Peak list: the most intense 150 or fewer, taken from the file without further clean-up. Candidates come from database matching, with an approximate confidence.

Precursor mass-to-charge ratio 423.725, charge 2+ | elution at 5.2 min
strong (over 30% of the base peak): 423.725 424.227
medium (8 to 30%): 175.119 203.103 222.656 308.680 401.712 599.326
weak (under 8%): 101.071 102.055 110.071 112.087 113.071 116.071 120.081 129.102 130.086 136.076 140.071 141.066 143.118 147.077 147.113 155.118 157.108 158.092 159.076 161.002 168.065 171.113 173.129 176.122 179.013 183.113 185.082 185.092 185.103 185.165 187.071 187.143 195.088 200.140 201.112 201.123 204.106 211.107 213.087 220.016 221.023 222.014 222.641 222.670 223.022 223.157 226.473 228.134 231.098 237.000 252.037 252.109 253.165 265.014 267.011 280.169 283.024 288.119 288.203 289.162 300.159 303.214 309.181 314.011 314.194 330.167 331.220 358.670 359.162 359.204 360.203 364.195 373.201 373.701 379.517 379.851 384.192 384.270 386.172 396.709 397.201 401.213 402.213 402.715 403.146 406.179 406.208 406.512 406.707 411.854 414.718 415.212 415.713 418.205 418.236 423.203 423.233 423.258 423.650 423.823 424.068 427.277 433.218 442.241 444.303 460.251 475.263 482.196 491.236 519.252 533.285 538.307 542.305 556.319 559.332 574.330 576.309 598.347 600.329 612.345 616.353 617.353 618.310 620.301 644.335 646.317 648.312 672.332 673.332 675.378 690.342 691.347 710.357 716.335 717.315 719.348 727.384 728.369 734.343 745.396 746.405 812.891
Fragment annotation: 175.119 -> y1, 331.220 -> y2, 444.303 -> y3, 559.332 -> y4, 280.169 -> y4^2, 616.353 -> y5, 308.680 -> y5^2, 745.396 -> y6, 373.201 -> y6^2, 231.098 -> b2, 288.119 -> b3, 403.146 -> b4, 672.332 -> b6, 157.108 -> y1-H2O, 158.092 -> y1-NH3, 314.194 -> y2-NH3, 427.277 -> y3-NH3, 542.305 -> y4-NH3, 598.347 -> y5-H2O, 599.326 -> y5-NH3, 727.384 -> y6-H2O, 728.369 -> y6-NH3, 364.195 -> y6-H2O^2, 213.087 -> b2-H2O, 203.103 -> a2, 644.335 -> a6, 414.718 -> parent-H2O^2, 415.212 -> parent-NH3^2, 423.725 -> parent^2, 159.076 -> int EG-CO, 187.071 -> int EG, 442.241 -> int GDLR, 102.055 -> imm. E, 112.087 -> imm. R-NH3, 176.122 -> y1+i, 204.106 -> a2+i, 309.181 -> y5^2+i, 373.701 -> y6^2+i, 415.713 -> parent-NH3^2+i, 424.227 -> parent^2+i, 600.329 -> y5-NH3+i, 617.353 -> y5+i, 673.332 -> b6+i, 746.405 -> y6+i
Leading candidate: TEGDLRR, firm
PTMs: none | Chemical formula: C33H59N13O13 | Monoisotopic mass: 845.4355 Da | Cleavages seen: 6 of 6 | From protein: Small ribosomal subunit protein uS13 (rpsM, A0A2A2UIC9) | Protein positions: 66-72 | Organism: Streptomyces albidoflavus | Measured neutral mass: 845.435 Da | Order not shown by the fragments: none

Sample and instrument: Digest: trypsin. Instrument: Orbitrap Exploris 480, HCD.